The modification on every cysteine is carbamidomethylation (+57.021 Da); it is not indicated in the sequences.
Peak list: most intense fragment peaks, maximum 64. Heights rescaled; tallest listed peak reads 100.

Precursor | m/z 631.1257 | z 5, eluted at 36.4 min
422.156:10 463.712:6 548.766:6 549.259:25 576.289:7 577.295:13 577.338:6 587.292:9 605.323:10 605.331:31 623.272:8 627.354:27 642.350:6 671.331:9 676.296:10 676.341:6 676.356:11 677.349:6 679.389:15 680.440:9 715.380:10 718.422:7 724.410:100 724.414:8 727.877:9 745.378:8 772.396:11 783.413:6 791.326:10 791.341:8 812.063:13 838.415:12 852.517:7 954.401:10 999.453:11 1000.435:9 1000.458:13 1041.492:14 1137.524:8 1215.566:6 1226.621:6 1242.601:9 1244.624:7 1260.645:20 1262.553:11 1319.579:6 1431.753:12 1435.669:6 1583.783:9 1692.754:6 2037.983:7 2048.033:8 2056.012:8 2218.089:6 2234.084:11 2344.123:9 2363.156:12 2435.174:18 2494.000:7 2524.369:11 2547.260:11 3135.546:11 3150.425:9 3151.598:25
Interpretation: KIEAYIAEGEKAQHELDEMNKPGAVQPR, probability 0.90
Theoretical neutral mass: 3150.5768 Da | Mass error: +4.9 ppm | Bond coverage: 13 of 27 | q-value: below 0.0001 | Precursor neutral mass: 3150.592 Da | Stretches of unproven order: K1-Y5, G9-E10, K11-Q13, E18-N20, G23-R28
Explained peaks: 627.354: y6, 724.410: y7, 852.517: y8, 1226.621: y11, 671.331: y12++, 727.877: y13++, 1583.783: y14, 2048.033: y18, 2234.084: y20, 745.378: y20+++, 2363.156: y21, 812.063: y22+++, 2547.260: y23, 605.331: b5, 718.422: b6, 1431.753: b13, 2037.983: b18-NH3, 577.338: a5, 3151.598: parent

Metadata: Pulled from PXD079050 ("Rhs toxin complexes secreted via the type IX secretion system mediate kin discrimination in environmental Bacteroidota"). This sample is of Chryseobacterium nematophagum origin. Experimental condition: material: culture supernatant (secreted proteins); time: overnight culture; extract: TCA precipitation. The peptides result from digestion with trypsin. The instrument used was timsTOF HT.